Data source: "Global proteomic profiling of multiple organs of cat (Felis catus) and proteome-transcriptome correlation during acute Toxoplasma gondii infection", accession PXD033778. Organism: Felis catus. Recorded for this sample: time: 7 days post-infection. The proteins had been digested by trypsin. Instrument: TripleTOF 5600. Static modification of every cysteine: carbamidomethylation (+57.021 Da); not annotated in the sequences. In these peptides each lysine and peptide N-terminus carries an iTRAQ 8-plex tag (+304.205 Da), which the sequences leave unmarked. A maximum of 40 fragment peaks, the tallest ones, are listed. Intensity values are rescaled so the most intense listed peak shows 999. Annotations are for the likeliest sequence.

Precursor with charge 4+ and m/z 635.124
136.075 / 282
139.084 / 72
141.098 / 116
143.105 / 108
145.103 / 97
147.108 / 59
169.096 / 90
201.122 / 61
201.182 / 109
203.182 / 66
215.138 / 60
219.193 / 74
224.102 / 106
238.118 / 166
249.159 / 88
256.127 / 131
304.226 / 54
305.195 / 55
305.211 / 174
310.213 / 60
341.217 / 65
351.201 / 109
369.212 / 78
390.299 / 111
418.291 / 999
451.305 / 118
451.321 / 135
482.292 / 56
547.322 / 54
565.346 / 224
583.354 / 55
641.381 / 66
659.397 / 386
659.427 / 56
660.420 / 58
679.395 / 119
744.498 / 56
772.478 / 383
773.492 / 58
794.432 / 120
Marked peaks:
451.32,y1 +K
565.35,y2 +N
679.40,y3 +N
794.43,y4 +D
418.29,b1 +L
659.40,b4 +PSG
772.48,b5 +L
641.38,b4-H2O
390.30,a1
169.10,int. PA
201.12,int. SL
215.14,int. LT
256.13,int. PAS
369.21,int. LPAS
482.29,int. PASLL
136.08,Imm-Y
305.21,intact tag
Plausible peptides:
* LPSGLPASLLTLYLDNNK (prob. 0.90)
Elemental formula: C102[13C]14H193N27[15N]2O33; Share of listed intensity explained: 65%; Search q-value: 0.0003